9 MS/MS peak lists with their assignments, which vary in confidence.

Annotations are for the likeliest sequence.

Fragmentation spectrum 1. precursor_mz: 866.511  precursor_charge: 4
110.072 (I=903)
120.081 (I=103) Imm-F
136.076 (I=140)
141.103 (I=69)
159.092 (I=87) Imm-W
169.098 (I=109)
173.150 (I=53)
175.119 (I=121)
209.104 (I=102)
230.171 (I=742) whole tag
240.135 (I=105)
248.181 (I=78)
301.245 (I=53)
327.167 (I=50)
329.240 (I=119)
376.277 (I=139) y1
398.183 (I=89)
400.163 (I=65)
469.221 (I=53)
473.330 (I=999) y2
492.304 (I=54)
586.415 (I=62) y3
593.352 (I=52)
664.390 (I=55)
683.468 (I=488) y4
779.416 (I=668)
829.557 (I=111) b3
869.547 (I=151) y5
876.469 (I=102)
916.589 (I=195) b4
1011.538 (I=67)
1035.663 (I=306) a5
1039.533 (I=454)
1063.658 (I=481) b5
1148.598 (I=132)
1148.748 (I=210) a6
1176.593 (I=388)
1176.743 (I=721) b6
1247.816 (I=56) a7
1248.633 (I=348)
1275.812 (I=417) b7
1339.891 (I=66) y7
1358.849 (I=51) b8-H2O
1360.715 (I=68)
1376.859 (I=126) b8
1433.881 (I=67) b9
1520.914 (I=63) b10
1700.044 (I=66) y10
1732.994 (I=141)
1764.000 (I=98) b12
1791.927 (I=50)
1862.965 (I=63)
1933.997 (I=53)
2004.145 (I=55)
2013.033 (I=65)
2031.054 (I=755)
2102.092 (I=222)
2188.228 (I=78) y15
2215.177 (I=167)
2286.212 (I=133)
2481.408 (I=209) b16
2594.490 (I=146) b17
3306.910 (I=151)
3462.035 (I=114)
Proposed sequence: (+229.16)-LK(+229.16)ESFLVTGSQDC(+57.02)TVK(+229.16)LWPLPK(+229.16)
Reliability: confident
Other candidates: none close

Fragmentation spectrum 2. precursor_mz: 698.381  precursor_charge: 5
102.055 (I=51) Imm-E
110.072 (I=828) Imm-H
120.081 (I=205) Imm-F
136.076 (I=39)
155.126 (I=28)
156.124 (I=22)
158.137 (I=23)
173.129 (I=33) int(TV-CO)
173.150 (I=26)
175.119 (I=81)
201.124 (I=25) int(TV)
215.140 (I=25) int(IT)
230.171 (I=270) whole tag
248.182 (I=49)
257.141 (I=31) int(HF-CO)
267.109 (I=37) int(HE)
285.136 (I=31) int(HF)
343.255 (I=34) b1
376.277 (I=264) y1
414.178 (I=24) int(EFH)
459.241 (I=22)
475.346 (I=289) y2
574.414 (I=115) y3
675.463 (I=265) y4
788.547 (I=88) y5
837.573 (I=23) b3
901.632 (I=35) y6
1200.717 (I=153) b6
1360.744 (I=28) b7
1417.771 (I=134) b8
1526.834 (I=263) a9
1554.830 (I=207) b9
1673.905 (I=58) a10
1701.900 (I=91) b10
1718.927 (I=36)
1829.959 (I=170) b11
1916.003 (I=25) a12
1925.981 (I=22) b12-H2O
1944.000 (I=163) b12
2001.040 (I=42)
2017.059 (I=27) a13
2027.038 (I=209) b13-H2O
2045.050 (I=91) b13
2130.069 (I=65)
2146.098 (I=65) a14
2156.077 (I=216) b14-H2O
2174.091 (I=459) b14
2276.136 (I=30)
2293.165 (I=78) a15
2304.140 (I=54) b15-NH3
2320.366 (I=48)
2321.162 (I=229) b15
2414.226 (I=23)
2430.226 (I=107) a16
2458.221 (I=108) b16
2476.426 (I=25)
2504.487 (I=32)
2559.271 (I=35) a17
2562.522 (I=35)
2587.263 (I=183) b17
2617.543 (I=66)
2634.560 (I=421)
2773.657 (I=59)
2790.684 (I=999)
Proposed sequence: (+229.16)-LHK(+229.16)FTDC(+57.02)GHFQNTEFHELITVVK(+229.16)
Reliability: confident
Other candidates: none close

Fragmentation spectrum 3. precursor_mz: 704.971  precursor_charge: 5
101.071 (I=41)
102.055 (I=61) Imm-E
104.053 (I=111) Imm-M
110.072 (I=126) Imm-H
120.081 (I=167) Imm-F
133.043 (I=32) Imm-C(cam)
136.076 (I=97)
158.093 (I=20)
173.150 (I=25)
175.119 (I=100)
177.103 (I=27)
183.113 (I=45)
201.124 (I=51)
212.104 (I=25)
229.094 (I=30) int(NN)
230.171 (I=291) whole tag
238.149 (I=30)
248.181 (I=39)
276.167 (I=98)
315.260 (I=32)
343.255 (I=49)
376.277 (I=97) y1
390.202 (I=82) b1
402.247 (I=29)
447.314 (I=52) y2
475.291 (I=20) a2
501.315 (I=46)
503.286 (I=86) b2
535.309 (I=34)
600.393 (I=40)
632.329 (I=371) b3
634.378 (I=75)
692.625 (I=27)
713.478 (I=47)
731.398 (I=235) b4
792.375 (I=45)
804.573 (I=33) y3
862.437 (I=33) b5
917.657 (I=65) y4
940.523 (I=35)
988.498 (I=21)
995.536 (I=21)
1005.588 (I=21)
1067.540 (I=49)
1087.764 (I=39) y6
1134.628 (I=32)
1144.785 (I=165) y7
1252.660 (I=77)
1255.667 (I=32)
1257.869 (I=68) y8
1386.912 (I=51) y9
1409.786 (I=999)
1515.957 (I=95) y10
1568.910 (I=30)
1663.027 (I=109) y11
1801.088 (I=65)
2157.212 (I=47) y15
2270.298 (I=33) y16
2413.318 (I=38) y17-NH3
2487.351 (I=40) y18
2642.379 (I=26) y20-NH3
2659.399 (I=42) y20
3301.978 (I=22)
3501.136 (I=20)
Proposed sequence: (+229.16)-C(+57.02)IEVMGDGC(+57.02)LNNEHFEELGGILK(+229.16)AK(+229.16)
Reliability: confident
Other candidates: none close

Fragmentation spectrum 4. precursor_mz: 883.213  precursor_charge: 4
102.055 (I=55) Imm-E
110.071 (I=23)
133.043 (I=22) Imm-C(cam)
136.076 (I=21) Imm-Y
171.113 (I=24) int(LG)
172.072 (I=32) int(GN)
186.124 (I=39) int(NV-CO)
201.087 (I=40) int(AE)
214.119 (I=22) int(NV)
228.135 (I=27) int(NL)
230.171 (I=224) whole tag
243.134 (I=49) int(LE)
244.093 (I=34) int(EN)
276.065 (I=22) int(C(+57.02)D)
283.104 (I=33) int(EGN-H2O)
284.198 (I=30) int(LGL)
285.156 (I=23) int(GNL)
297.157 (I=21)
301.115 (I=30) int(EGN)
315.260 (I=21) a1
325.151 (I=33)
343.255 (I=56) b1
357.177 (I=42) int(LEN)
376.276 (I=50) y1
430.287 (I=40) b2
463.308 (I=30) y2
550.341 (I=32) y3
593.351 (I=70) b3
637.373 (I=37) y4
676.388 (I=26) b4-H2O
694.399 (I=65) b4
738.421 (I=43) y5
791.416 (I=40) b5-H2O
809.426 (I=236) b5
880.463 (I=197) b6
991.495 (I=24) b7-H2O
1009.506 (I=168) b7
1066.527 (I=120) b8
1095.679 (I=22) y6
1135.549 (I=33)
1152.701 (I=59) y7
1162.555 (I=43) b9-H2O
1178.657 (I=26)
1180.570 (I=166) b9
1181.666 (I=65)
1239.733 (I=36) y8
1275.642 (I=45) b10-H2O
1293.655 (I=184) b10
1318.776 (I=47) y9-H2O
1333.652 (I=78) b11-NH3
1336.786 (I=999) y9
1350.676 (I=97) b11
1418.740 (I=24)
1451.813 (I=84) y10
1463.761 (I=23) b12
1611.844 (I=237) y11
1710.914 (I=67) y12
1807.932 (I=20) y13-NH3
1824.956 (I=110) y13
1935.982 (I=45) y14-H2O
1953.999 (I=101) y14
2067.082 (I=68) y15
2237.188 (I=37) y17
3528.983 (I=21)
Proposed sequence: (+229.16)-ISYTDAEGNLGLLENVC(+57.02)DPSGK(+229.16)TSSSK(+229.16)
Reliability: confident
Other candidates: none close

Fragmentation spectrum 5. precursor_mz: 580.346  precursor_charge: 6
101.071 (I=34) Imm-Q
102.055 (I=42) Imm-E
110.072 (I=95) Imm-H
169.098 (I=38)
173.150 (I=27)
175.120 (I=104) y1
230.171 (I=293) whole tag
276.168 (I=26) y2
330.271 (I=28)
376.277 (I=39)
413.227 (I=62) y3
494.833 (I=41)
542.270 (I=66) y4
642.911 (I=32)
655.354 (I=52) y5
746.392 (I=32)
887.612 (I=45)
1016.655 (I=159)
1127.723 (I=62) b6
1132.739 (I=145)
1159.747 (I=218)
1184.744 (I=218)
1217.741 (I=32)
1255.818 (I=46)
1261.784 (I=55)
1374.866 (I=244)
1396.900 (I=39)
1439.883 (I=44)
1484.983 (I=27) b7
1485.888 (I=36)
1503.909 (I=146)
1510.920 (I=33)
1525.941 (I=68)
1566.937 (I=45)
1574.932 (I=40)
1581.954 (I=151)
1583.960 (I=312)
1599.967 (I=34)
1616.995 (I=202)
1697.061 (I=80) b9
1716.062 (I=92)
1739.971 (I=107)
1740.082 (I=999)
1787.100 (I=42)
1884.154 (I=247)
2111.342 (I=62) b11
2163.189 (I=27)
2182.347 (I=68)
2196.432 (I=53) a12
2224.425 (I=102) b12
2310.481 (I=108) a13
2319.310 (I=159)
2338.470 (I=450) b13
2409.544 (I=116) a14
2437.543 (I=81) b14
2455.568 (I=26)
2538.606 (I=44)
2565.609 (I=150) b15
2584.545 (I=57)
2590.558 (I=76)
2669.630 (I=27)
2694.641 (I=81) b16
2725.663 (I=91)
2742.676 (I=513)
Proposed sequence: (+229.16)-ALK(+229.16)QLDK(+229.16)PDK(+229.16)GLNVQEQLEHTR
Reliability: confident
Other candidates: none close

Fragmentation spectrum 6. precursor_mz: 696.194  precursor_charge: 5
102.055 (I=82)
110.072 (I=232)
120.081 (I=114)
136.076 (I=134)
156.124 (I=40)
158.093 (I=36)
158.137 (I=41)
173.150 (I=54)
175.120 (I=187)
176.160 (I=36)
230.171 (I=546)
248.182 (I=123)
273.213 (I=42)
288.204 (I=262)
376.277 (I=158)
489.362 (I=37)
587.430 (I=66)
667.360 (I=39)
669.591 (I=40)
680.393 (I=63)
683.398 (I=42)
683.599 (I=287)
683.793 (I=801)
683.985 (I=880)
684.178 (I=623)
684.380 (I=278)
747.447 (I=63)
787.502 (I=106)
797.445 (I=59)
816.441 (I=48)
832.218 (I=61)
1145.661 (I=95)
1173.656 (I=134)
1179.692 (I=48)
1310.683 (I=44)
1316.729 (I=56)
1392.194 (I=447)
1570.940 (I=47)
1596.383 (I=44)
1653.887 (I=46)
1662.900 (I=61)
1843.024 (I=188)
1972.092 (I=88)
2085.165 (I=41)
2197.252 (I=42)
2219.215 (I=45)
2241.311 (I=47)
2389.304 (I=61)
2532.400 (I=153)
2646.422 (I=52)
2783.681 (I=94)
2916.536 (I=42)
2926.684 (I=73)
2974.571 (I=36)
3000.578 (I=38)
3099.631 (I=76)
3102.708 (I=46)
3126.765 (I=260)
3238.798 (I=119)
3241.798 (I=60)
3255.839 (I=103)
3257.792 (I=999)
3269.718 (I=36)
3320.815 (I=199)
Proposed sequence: none found

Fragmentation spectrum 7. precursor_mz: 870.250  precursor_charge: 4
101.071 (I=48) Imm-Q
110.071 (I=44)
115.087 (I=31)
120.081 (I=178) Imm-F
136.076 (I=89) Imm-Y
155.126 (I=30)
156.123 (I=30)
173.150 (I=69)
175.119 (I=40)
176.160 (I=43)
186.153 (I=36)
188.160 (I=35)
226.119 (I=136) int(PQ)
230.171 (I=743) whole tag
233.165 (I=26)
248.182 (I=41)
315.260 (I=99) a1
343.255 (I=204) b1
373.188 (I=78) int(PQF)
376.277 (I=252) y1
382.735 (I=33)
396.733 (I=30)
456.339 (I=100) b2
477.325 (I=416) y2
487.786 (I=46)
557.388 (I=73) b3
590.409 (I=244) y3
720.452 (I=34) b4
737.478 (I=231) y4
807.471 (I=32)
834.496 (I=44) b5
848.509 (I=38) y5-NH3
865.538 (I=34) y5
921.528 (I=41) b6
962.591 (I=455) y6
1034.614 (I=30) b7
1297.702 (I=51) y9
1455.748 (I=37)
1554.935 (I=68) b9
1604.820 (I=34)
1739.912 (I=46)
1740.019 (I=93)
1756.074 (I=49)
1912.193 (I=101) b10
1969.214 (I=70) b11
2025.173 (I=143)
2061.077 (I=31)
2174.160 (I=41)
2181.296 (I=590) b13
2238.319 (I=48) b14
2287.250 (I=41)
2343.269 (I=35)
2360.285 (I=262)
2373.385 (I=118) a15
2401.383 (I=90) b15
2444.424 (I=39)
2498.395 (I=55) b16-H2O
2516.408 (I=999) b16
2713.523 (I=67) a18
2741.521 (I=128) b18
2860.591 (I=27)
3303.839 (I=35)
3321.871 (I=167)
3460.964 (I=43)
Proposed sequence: (+229.16)-LLTYNSLYK(+229.16)K(+229.16)GPDGYDPQFITK(+229.16)
Reliability: confident
Other candidates: none close

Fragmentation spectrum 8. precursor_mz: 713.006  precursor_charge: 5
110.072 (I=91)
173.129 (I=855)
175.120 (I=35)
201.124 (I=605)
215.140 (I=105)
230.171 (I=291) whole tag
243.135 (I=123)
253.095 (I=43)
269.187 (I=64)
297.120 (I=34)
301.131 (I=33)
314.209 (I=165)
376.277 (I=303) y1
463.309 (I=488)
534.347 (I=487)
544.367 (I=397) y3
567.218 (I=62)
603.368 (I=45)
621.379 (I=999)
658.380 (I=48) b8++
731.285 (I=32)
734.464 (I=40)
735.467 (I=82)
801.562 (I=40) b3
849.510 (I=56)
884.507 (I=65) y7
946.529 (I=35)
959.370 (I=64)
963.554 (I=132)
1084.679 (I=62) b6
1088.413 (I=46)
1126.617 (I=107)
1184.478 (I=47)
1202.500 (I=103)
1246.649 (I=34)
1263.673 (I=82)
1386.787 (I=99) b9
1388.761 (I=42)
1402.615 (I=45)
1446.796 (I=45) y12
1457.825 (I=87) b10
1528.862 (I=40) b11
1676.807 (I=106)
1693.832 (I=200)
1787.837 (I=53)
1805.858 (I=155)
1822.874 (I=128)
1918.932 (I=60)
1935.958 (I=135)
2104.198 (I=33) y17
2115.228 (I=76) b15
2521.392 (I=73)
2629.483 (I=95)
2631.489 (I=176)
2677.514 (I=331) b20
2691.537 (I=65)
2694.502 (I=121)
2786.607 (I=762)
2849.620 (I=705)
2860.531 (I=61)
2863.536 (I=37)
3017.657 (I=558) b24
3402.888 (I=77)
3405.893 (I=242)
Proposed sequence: (+229.16)-TLK(+229.16)GPEC(+57.02)AAAATAGK(+229.16)PPRPDGPADPAK(+229.16)
Reliability: probable
Other candidates: none close

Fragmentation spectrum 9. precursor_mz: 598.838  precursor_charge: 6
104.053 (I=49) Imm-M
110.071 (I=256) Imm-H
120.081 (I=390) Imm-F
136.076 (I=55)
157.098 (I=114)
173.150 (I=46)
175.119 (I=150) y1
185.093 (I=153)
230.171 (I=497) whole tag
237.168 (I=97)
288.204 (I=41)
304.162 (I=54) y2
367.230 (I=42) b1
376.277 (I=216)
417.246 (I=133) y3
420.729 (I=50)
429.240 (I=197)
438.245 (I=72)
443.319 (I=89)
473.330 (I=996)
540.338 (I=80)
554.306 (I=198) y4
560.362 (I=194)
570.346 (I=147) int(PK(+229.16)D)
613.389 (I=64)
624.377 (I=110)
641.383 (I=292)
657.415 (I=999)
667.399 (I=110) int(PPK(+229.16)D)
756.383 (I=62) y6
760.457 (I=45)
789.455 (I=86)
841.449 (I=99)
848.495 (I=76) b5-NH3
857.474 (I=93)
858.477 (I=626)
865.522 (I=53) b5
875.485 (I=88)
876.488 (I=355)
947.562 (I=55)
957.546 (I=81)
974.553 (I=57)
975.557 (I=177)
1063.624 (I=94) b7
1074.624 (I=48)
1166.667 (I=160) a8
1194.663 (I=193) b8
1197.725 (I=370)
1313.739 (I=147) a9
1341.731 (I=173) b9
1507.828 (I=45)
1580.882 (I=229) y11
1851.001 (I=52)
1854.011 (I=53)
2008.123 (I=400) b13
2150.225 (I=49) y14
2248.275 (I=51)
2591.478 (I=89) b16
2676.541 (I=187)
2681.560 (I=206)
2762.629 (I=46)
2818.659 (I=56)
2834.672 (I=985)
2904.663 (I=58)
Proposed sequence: (+229.16)-HTQIRPTMFPPK(+229.16)DPEK(+229.16)LQAMHLER
Reliability: confident
Other candidates: none close

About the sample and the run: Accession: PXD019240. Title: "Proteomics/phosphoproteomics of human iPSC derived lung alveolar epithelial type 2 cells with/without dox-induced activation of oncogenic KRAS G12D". The biological material was derived from Homo sapiens. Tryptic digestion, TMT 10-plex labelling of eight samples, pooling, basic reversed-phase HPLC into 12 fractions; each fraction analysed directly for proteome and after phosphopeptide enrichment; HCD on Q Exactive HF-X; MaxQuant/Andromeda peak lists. Digestion was done with trypsin. Mass spectrometer: Q Exactive HF-X. The peak lists were processed by MaxQuant, which moves fragments of known charge to their 1+ m/z.